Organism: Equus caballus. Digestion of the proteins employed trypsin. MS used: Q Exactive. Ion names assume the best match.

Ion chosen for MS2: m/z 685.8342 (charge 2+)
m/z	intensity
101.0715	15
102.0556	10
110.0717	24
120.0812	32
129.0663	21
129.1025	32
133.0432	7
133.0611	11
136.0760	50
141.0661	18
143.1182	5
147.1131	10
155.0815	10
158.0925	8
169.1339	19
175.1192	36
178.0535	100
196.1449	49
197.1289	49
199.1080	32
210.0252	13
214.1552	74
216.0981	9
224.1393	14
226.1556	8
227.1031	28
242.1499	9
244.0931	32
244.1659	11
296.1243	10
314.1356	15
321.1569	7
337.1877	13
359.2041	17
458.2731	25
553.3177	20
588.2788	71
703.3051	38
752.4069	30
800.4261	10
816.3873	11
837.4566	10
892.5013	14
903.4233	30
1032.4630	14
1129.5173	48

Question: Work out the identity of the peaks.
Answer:
- 214.1552: a2
- 588.2788: y4
- 136.0760: imm Y
- 1129.5173: y9
- 703.3051: y5
- 175.1192: y1
- 903.4233: y7
- 101.0715: a1
- 314.1356: int(PES)
- 224.1393: b2-H2O
- 1032.4630: y8
- 816.3873: y6
- 102.0556: imm E
- 296.1243: int(PES-H2O)
- 242.1499: b2
- 158.0925: y1-NH3
- 321.1569: y2-NH3

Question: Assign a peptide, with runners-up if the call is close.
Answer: QLPESLN(deam)SYYR (0.99)